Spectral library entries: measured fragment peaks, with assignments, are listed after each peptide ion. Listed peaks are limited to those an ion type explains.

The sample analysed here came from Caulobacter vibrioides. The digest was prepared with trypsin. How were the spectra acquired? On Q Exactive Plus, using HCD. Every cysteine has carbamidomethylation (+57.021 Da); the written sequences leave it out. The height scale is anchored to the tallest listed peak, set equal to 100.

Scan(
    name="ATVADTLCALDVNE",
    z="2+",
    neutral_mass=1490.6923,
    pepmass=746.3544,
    peakList=[
    (145.098, 7, "a2"),
    (148.060, 35, "y1"),
    (155.082, 8, "b2-H2O"),
    (173.092, 12, "b2"),
    (187.107, 37, "int DV-CO"),
    (199.070, 10, "int DT-H2O"),
    (214.119, 38, "int VN"),
    (215.103, 22, "int DV"),
    (217.081, 31, "int DT"),
    (232.075, 12, "int CA"),
    (244.093, 22, "y2-H2O"),
    (245.076, 68, "y2-NH3"),
    (254.151, 39, "b3-H2O"),
    (262.103, 100, "y2"),
    (270.107, 9, "int ADT-H2O"),
    (272.161, 9, "b3"),
    (288.118, 10, "int ADT"),
    (300.155, 22, "int ALD"),
    (329.147, 23, "int DVN"),
    (343.160, 23, "y3-H2O"),
    (343.199, 8, "b4"),
    (345.159, 9, "int LCA"),
    (458.232, 8, "b5"),
    (460.186, 30, "int CALD"),
    (541.254, 9, "b6-H2O"),
    (559.267, 9, "b6"),
    (654.346, 13, "b7-H2O"),
    (814.374, 10, "b8-H2O")
]
)
Confidence in the match: firm

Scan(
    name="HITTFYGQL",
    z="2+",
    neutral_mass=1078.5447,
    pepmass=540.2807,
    peakList=[
    (84.045, 18, "immonium Q-NH3"),
    (86.097, 39, "immonium L/I"),
    (101.071, 23, "immonium Q"),
    (110.072, 27, "immonium H"),
    (120.081, 11, "immonium F"),
    (132.102, 27, "y1"),
    (136.076, 100, "immonium Y"),
    (158.092, 1, "int GQ-CO"),
    (186.087, 28, "int GQ"),
    (193.097, 2, "int YG-CO"),
    (221.092, 8, "int YG"),
    (223.155, 23, "a2"),
    (242.150, 14, "y2-H2O"),
    (243.134, 37, "y2-NH3"),
    (251.150, 32, "b2"),
    (260.161, 4, "y2"),
    (300.155, 19, "y3-NH3"),
    (332.160, 2, "int TTF-H2O"),
    (334.187, 2, "b3-H2O"),
    (349.151, 4, "int YGQ"),
    (350.168, 2, "int TTF"),
    (352.197, 5, "b3"),
    (382.193, 1, "b6²⁺"),
    (410.704, 2, "b7²⁺"),
    (435.234, 9, "b4-H2O"),
    (453.245, 9, "b4"),
    (572.318, 10, "a5"),
    (582.303, 19, "b5-H2O"),
    (600.314, 36, "b5"),
    (735.385, 5, "a6"),
    (745.362, 4, "b6-H2O"),
    (763.376, 11, "b6"),
    (792.402, 2, "a7"),
    (802.391, 2, "b7-H2O"),
    (820.401, 5, "b7"),
    (948.458, 2, "b8")
]
)
Confidence in the match: firm